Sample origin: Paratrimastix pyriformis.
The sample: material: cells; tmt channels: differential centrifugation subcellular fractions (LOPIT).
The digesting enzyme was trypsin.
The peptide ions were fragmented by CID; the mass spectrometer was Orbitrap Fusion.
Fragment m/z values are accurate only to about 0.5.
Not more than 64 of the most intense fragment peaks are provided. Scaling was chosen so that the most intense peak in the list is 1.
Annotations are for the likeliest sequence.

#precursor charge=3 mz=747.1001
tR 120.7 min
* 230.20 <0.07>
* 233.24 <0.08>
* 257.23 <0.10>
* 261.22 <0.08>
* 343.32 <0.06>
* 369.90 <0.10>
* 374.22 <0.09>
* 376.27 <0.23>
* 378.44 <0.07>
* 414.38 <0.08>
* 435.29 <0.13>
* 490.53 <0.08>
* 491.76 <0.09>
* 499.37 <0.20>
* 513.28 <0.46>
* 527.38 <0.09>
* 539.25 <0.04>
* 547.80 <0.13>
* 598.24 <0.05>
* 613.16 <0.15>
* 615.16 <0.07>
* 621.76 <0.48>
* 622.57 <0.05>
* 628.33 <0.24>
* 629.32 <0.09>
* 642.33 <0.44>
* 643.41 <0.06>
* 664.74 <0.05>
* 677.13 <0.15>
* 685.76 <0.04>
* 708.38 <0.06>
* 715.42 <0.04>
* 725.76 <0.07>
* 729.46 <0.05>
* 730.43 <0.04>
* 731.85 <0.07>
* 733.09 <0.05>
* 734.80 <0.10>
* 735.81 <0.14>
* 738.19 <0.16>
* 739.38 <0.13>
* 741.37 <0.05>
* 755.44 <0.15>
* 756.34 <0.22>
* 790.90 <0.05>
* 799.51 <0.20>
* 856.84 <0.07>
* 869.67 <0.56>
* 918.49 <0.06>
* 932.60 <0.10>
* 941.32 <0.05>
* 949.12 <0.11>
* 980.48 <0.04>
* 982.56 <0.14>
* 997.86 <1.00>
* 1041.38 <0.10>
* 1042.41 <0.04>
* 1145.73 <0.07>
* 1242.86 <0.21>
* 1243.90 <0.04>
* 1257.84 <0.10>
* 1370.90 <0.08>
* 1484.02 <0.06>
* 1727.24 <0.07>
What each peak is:
m/z 376.27: y1 +K(tmt)
m/z 513.28: y2 +H
m/z 257.23: y2(2+)
m/z 628.33: y3 +D
m/z 756.34: y4 +Q
m/z 982.56: y6 +LL
m/z 491.76: y6(2+)
m/z 1145.73: y7 +Y
m/z 1242.86: y8 +P
m/z 621.76: y8(2+)
m/z 799.51: y11(2+) +LNQ
m/z 856.84: y12(2+) +D
m/z 949.12: y14(2+) +AL
m/z 343.32: b1 +(tmt)-I
m/z 414.38: b2 +A
m/z 527.38: b3 +L
m/z 642.33: b4 +D
m/z 755.44: b5 +L
m/z 547.80: b8(2+) +NQP
m/z 1484.02: b11 +YLL
m/z 932.60: b14(2+) +QDH
m/z 980.48: b7-NH3
m/z 435.29: y5(2+) or b6(2+)
m/z 499.37: a3 or b7(2+)
m/z 677.13: b10-H2O(2+) or y9-H2O(2+)
m/z 869.67: y5 or b6
m/z 741.37: p-H2O(3+)
m/z 643.41: b4 13C
m/z 1243.90: y8 13C
Possible sequences: {"(tmt)-IALDLNQPYLLQDHK(tmt)": "99%"}
Mods: a TMT 6/10/11-plex tag on the N-terminus and a TMT 6/10/11-plex tag on K15
Calculated monoisotopic mass: 2238.2778 Da
Error: +0.3 ppm
Explained intensity: 58%
Protein match: Uncharacterized protein (PAPYR_8391, A0ABQ8UEX9)
Position in protein: 553-567
Species: Paratrimastix pyriformis
Precursor neutral mass: 2238.278 Da